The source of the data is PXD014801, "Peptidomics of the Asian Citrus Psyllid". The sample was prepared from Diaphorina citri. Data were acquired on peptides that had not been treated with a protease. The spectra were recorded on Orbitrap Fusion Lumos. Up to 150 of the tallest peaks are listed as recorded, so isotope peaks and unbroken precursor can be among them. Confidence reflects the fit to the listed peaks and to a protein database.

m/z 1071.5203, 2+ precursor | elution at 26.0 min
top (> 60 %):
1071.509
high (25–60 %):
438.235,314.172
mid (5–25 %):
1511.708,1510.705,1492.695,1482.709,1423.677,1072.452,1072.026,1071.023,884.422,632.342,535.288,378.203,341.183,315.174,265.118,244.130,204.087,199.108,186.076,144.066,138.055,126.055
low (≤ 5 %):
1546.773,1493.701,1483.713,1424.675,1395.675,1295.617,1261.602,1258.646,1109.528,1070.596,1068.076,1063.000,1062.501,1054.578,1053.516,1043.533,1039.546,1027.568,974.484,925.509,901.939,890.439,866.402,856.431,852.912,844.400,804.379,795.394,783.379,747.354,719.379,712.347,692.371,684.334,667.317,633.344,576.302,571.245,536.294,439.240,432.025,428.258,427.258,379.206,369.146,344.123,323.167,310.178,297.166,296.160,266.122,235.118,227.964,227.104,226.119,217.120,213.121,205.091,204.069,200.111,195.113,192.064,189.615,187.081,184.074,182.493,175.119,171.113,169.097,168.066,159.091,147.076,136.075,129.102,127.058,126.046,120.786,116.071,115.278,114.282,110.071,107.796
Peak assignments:
147.076 y1
244.130 y2
341.183 y3
438.235 y4
535.288 y5
632.342 y6
719.379 y7
783.379 b7
884.422 b8
1109.528 b10
1295.617 b11
1423.677 b12
712.347 b12²⁺
1510.705 b13
804.379 b14²⁺
852.912 b15²⁺
226.119 y2-H2O
227.104 y2-NH3
866.402 b8-H2O
1492.695 b13-H2O
747.354 b13-NH3²⁺
844.400 b15-NH3²⁺
856.431 a8
1395.675 a12
1482.709 a13
1063.000 parent-NH3²⁺
169.097 int(AP)
171.113 int(TP-CO)
195.113 int(PP)
199.108 int(TP)
159.091 imm(W)
200.111 int(TP) 13C
439.240 y4 13C
536.294 y5 13C
633.344 y6 13C
1424.675 b12 13C
1483.713 a13 13C
1493.701 b13-H2O 13C
1511.708 b13 13C
Likeliest peptide: TAPQRDNTPQWQSPPPPPQ
Confidence in the match: secure, 99%
Lower-ranked matches: n/a
Monoisotopic mass: 2141.0290 Da | Matched intensity: 39% | Bond coverage: 11 of 18 | Protein match: Activating signal cointegrator 1 complex subunit 2 homolog (LOC103508170, A0A1S3CZB2) | Organism: Diaphorina citri | Neutral mass: 2141.026 Da | Order taken from the database: T1-N7, P9-Q10